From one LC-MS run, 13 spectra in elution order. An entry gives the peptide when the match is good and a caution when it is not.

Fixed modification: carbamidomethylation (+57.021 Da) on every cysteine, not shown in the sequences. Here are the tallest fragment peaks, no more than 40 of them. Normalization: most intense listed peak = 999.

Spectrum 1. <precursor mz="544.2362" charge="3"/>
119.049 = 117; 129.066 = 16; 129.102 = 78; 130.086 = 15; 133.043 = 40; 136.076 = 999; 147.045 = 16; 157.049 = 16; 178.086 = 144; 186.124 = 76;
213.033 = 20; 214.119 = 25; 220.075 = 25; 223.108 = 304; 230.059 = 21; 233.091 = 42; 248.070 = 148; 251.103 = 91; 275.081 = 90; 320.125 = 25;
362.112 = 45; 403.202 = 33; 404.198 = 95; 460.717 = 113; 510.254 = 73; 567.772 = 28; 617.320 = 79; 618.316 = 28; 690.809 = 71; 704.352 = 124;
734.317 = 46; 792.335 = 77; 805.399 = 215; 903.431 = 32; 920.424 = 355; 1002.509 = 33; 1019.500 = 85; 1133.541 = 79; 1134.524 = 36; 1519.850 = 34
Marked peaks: y(3) +PCK = 404.20 | y(5) +GR = 617.32 | y(6) +S = 704.35 | y(7) +T = 805.40 | y(7)²⁺ = 403.20 | y(8) +D = 920.42 | y(8)²⁺ = 460.72 | y(9) +V = 1019.50 | y(9)²⁺ = 510.25 | y(10) +N = 1133.54 | y(12)²⁺ +SC = 690.81 | y(13)²⁺ +S = 734.32 | b(2) +YS = 251.10 | y(1)-H2O = 129.10 | y(1)-NH3 = 130.09 | b(2)-H2O = 233.09 | b(3)-H2O = 320.13 | a(2) = 223.11 | internal NV-CO = 186.12 | internal NV = 214.12 | internal SC-CO = 220.08 | internal SC-H2O = 230.06 | internal SC = 248.07 | internal CN = 275.08 | internal SCN = 362.11 | imm C(cam) = 133.04 | imm Y = 136.08
ID: YSSCNVDTSGRPCK
Probability: 0.99
Chemical formula: C64H103N21O25S2 | Bond coverage: 9 of 13 | Neutral mass: 1629.687 Da | Order not shown by the fragments: S3-C4, G10-R11, P12-K14

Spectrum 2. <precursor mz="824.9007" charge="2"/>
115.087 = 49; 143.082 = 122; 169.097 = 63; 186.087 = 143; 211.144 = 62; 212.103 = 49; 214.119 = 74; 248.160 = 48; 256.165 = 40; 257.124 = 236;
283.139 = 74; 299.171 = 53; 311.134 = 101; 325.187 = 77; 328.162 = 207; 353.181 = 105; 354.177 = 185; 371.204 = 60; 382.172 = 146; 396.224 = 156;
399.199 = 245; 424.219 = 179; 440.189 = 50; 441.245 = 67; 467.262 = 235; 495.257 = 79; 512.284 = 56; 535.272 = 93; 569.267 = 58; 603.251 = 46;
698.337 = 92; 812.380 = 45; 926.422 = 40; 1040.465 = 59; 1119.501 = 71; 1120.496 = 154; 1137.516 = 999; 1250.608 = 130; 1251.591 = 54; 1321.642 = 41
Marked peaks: y(2) +TK = 248.16 | y(5) +GTE = 535.27 | y(6) +Y = 698.34 | y(7) +N = 812.38 | y(8) +N = 926.42 | y(9) +N = 1040.47 | y(10) +P = 1137.52 | y(10)²⁺ = 569.27 | y(11) +L = 1250.61 | y(12) +A = 1321.64 | b(2) +AA = 143.08 | b(3) +A = 214.12 | b(4) +N = 328.16 | b(5) +A = 399.20 | b(6) +L = 512.28 | y(10)-H2O = 1119.50 | y(10)-NH3 = 1120.50 | b(4)-NH3 = 311.13 | b(5)-NH3 = 382.17 | b(6)-NH3 = 495.26 | a(2) = 115.09 | a(5) = 371.20 | internal AN = 186.09 | internal LP = 211.14 | internal PN = 212.10 | internal AAN = 257.12 | internal NAL = 299.17 | internal LPN = 325.19 | internal NALP = 396.22 | internal PNNN = 440.19 | internal PNNNY = 603.25
ID: AAANALPNNNYGTETK
Probability: 0.99
Chemical formula: C69H109N21O26 | Bond coverage: 11 of 15 | Neutral mass: 1647.787 Da | Order not shown by the fragments: G12-E14, T15-K16

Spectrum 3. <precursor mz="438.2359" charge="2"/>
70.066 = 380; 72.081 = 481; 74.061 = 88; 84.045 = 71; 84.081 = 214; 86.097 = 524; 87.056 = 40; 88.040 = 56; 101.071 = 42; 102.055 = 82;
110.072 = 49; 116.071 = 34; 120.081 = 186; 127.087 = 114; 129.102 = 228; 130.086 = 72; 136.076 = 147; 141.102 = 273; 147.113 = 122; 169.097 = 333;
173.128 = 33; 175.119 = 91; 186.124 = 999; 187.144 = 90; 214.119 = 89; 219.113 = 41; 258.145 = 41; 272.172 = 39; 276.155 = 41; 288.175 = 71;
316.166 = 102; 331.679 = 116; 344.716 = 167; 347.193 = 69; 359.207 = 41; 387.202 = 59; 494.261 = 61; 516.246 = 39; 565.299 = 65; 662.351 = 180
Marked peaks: y(1) +K = 147.11 | y(2) +E = 276.16 | y(3) +A = 347.19 | y(4) +F = 494.26 | y(5) +A = 565.30 | y(6) +P = 662.35 | y(6)²⁺ = 331.68 | b(2) +NV = 214.12 | y(1)-H2O = 129.10 | y(1)-NH3 = 130.09 | y(2)-H2O = 258.15 | a(1) = 87.06 | a(2) = 186.12 | internal PA-CO = 141.10 | internal PA = 169.10 | internal AF = 219.11 | internal PAF = 316.17 | internal PAFA = 387.20 | internal PAFAE = 516.25 | imm P = 70.07 | imm V = 72.08 | imm E-H2O = 84.05 | imm K-NH3 = 84.08 | imm E = 102.06 | imm F = 120.08
ID: NVPAFAEK
Probability: 0.99
Chemical formula: C40H62N10O12 | Bond coverage: 6 of 7 | Neutral mass: 874.457 Da | Order not shown by the fragments: N1-V2

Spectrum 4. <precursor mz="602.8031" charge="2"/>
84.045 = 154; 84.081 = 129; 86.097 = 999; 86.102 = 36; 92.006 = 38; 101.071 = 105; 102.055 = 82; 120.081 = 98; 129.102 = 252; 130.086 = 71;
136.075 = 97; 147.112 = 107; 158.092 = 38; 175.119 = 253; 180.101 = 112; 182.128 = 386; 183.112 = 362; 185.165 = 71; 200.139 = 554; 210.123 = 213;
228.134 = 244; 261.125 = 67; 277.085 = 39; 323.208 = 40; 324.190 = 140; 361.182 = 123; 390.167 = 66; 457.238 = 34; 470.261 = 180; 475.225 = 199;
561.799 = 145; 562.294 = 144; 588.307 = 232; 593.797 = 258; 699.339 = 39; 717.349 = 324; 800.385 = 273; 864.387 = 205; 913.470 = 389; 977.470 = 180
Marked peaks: y(1) +R = 175.12 | y(3) +GE = 361.18 | y(4) +N = 475.23 | y(5) +L = 588.31 | y(6) +E = 717.35 | y(7) +M(+15.99) = 864.39 | y(8) +I = 977.47 | b(2) +QV = 228.13 | y(1)-NH3 = 158.09 | y(6)-H2O = 699.34 | y(7)-CH4SO = 800.39 | y(8)-CH4SO = 913.47 | b(2)-H2O = 210.12 | b(3)-H2O = 323.21 | b(3)-NH3 = 324.19 | a(1) = 101.07 | a(2) = 200.14 | p-H2O²⁺ = 593.80 | internal IM(+15.99) = 261.13 | internal M(+15.99)E = 277.09 | internal IM(+15.99)E = 390.17 | imm E-H2O = 84.05 | imm L/I = 86.10 | imm E = 102.06
ID: QVIM(+15.99)ELNGER
Probability: 0.99
Chemical formula: C49H85N15O18S | Bond coverage: 7 of 9 | Neutral mass: 1203.592 Da | Order not shown by the fragments: Q1-V2, G8-E9

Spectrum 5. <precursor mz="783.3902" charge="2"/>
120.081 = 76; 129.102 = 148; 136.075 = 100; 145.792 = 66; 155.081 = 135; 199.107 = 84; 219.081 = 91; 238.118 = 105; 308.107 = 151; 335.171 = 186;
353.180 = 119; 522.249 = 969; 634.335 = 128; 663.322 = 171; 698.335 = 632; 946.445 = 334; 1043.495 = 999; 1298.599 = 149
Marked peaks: y(6) = 663.32 | y(9) +PAD = 946.45 | y(10) +P = 1043.50 | y(10)²⁺ = 522.25 | y(13) +GPT = 1298.60 | y(14)²⁺ +P = 698.34 | internal PG = 155.08 | internal PT = 199.11 | internal PGPT = 353.18
ID: GLPGPTPPADGVATCR
Probability: 0.90
Chemical formula: C66H108N20O22S | Bond coverage: 5 of 15 | Neutral mass: 1564.766 Da | Order not shown by the fragments: G1-L2, G4-T6, P8-D10, G11-R16

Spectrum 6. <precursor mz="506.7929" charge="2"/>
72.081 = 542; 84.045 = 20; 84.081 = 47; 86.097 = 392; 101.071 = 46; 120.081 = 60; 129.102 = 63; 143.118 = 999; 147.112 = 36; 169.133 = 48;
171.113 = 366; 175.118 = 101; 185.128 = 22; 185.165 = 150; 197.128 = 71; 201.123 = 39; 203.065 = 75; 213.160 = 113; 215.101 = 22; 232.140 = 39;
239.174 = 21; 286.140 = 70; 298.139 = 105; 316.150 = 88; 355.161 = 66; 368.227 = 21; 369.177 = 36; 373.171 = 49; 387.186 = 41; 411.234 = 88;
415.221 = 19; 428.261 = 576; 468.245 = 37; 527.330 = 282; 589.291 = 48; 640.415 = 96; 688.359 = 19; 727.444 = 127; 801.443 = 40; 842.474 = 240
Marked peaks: y(1) +R = 175.12 | y(2) +G = 232.14 | y(4) +PV = 428.26 | y(5) +V = 527.33 | y(6) +L = 640.42 | y(7) +S = 727.44 | y(8) +D = 842.47 | b(2) +AV = 171.11 | b(3) +D = 286.14 | b(4) +S = 373.17 | y(4)-NH3 = 411.23 | b(4)-H2O = 355.16 | b(5)-H2O = 468.25 | a(2) = 143.12 | internal VP-CO = 169.13 | internal LV-CO = 185.17 | internal VP = 197.13 | internal SL = 201.12 | internal DS = 203.07 | internal LV = 213.16 | internal VD = 215.10 | internal DSL-H2O = 298.14 | internal DSL = 316.15 | internal VDSL = 415.22 | imm V = 72.08 | imm L/I = 86.10
ID: AVDSLVPVGR
Probability: 0.99
Chemical formula: C44H77N13O14 | Bond coverage: 7 of 9 | Neutral mass: 1011.571 Da | Order not shown by the fragments: A1-V2, P7-V8

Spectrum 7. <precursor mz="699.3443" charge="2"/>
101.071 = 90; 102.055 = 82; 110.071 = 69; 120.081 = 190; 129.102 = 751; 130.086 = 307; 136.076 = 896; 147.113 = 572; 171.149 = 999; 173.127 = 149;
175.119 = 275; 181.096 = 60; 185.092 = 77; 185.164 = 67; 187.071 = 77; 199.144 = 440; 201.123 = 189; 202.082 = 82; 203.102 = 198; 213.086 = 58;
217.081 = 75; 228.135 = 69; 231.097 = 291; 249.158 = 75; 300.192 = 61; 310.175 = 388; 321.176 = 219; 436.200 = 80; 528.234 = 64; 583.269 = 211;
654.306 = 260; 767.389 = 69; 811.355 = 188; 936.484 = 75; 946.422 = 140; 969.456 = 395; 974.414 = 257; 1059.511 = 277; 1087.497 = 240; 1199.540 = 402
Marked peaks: y(1) +K = 147.11 | y(3) +SS = 321.18 | y(4) +D = 436.20 | y(5) +F = 583.27 | y(6) +A = 654.31 | y(7) +L = 767.39 | y(9) +SD = 969.46 | y(11) +TE = 1199.54 | b(2) +VV = 199.14 | b(3) +T = 300.19 | y(1)-H2O = 129.10 | y(1)-NH3 = 130.09 | b(10)-H2O = 1059.51 | a(2) = 171.15 | internal VT-CO = 173.13 | internal VT = 201.12 | internal TE-CO = 203.10 | internal TE-H2O = 213.09 | internal ES = 217.08 | internal TE = 231.10 | imm E = 102.06 | imm F = 120.08
ID: VVTESDLAFDSSK
Probability: 0.99
Chemical formula: C60H96N14O24 | Bond coverage: 9 of 12 | Neutral mass: 1396.674 Da | Order not shown by the fragments: S5-D6

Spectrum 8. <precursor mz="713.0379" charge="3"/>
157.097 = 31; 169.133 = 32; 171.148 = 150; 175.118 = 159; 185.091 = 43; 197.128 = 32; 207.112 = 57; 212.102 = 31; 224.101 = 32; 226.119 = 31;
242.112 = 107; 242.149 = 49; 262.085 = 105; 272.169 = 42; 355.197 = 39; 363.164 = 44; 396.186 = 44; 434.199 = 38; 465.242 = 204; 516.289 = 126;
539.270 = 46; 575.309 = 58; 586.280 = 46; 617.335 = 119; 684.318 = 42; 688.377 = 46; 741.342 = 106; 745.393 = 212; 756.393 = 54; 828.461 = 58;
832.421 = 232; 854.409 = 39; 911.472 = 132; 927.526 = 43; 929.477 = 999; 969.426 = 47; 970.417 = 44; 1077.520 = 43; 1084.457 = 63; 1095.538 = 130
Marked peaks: y(1) +R = 175.12 | y(6) = 516.29 | y(7) +T = 617.34 | y(8) +A = 688.38 | y(9) +G = 745.39 | y(10) +S = 832.42 | y(11) +P = 929.48 | y(11)²⁺ = 465.24 | b(2) +QL = 242.15 | b(13) = 1095.54 | y(11)-H2O = 911.47 | b(5)-NH3 = 396.19 | b(13)-H2O = 1077.52 | internal PS-CO = 157.10 | internal PV-CO = 169.13 | internal PS = 185.09 | internal PV = 197.13 | internal GGP = 212.10 | internal GPS-H2O = 224.10 | internal GPS = 242.11 | internal GPVT = 355.20
ID: QLGGGPSSGPVTGLPSGATGAAAAR
Probability: 0.90
Chemical formula: C89H149N29O32 | Bond coverage: 9 of 24 | Neutral mass: 2136.092 Da | Order not shown by the fragments: Q1-L2, G3-G13, G20-A24

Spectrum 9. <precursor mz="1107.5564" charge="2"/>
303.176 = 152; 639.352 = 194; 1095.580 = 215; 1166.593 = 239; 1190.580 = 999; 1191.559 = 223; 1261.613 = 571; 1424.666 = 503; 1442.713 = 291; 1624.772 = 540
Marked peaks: y(10) = 1190.58 | y(11) +A = 1261.61 | y(12) +Y = 1424.67 | y(14) +EA = 1624.77
ID: LVYTIEAYAPSQKPEGERY
Probability: 0.60
Neutral mass: 2213.098 Da

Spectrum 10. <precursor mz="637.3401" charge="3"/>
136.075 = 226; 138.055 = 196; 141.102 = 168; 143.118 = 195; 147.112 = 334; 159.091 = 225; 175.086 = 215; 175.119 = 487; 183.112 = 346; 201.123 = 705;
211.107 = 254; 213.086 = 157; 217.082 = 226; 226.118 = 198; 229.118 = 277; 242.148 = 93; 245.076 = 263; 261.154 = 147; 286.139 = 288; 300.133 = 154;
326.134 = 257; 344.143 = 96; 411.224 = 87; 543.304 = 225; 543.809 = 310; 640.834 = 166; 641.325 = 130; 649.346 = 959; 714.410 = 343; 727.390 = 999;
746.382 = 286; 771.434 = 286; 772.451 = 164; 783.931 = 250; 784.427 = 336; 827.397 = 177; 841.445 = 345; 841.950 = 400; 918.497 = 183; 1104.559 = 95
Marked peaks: y(1) +R = 175.12 | y(9)²⁺ = 543.30 | y(11)²⁺ +PD = 649.35 | y(13)²⁺ +GV = 727.39 | y(14)²⁺ +I = 783.93 | y(15)²⁺ +D = 841.45 | b(2) +EV = 229.12 | b(3) +D = 344.14 | y(11)-NH3²⁺ = 640.83 | b(2)-H2O = 211.11 | b(3)-H2O = 326.13 | a(2) = 201.12 | internal PD = 213.09 | internal DE-CO = 217.08 | internal DE = 245.08 | internal DIG = 286.14 | y(14)²⁺ 13C = 784.43 | y(15)²⁺ 13C = 841.95
ID: EVDIGVPDENGRLEVLR
Probability: 0.90
Chemical formula: C81H136N24O29 | Bond coverage: 6 of 16 | Neutral mass: 1908.998 Da | Order not shown by the fragments: E1-V2, G5-V6, P7-D8, E9-L16

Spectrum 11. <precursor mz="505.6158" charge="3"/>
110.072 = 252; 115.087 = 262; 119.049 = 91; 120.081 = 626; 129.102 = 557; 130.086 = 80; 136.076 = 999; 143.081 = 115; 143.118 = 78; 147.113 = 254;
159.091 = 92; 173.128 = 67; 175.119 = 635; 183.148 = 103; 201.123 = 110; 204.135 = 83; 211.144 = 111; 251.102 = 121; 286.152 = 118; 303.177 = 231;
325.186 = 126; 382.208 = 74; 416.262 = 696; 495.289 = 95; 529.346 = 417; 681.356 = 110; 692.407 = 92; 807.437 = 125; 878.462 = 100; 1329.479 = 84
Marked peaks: y(1) +R = 175.12 | y(2) +Q = 303.18 | y(3) +I = 416.26 | y(4) +I = 529.35 | y(5) +Y = 692.41 | y(6) +D = 807.44 | y(7) +A = 878.46 | b(2) +AA = 143.08 | y(2)-NH3 = 286.15 | a(2) = 115.09 | internal PL-CO = 183.15 | internal PL = 211.14 | internal PLN = 325.19 | internal PLNG = 382.21 | internal PLNGL = 495.29 | imm Y = 136.08
ID: AAPLNGLADYIIQR
Probability: 0.99
Chemical formula: C68H111N19O20 | Bond coverage: 8 of 13 | Neutral mass: 1513.826 Da | Order not shown by the fragments: P3-L7

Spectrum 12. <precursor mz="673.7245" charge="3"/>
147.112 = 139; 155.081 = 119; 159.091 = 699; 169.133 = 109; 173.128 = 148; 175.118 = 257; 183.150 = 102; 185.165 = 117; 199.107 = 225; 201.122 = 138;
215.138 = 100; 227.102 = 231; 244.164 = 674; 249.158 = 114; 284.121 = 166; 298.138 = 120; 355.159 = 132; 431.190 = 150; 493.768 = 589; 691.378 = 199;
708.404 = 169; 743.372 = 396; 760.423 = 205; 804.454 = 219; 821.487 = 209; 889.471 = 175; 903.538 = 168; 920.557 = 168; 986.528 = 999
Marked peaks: y(1) +K = 147.11 | y(2) +P = 244.16 | y(7) = 760.42 | y(8) +E = 889.47 | y(9) +P = 986.53 | y(9)²⁺ = 493.77 | b(2) +GP = 155.08 | b(8) = 708.40 | b(9) +L = 821.49 | b(10) +V = 920.56 | b(8)-NH3 = 691.38 | b(9)-NH3 = 804.45 | b(10)-NH3 = 903.54 | internal PE-CO = 199.11 | internal PE = 227.10 | internal PEG = 284.12 | internal PEGF = 431.19
ID: GPLNVGAVLVLPEGFQLAPK
Probability: 0.90
Chemical formula: C95H155N23O25 | Bond coverage: 9 of 19 | Neutral mass: 2018.152 Da | Order not shown by the fragments: G1-P2, L3-V8, G14-A18

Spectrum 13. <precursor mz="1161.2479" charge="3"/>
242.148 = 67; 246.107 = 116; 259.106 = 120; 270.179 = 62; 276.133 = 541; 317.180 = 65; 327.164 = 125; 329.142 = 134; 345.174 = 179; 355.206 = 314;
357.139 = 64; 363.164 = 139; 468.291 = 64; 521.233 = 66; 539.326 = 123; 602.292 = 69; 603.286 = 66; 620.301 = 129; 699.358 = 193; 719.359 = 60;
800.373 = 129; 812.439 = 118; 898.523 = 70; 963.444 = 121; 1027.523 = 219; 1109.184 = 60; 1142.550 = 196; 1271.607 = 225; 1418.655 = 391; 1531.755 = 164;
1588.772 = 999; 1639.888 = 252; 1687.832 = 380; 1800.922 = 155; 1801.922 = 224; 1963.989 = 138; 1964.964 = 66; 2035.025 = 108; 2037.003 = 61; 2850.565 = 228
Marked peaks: y(3) +HAK = 355.21 | y(4) +I = 468.29 | y(5) +A = 539.33 | y(6) +C = 699.36 | y(7) +L = 812.44 | y(9) +TN = 1027.52 | y(10) +D = 1142.55 | y(11) +E = 1271.61 | y(12) +F = 1418.66 | y(13) +L = 1531.76 | y(14) +G = 1588.77 | y(15) +V = 1687.83 | y(16) +L = 1800.92 | y(17) +Y = 1963.99 | y(18) +A = 2035.03 | b(2) +FQ = 276.13 | b(3) +S = 363.16 | b(5) +SA = 521.23 | b(6) +V = 620.30 | b(7) +V = 719.36 | b(2)-NH3 = 259.11 | b(6)-H2O = 602.29 | internal LQ = 242.15 | internal SSA = 246.11 | internal AVV = 270.18 | internal QEA = 329.14 | internal SSAV = 345.17 | y(16) 13C = 1801.92
ID: FQSSAVVALQEASEAYLVGLFEDTNLCAIHAK
Probability: 0.99
Chemical formula: C155H241N39O50S | Bond coverage: 20 of 31 | Neutral mass: 3480.722 Da | Order not shown by the fragments: F1-Q2, S4-A5, A8-E14, T24-N25, H30-K32

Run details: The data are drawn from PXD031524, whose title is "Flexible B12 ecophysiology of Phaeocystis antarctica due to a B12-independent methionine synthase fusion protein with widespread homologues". The material is from Phaeocystis antarctica. The digesting enzyme was trypsin. Instrument used: Q Exactive.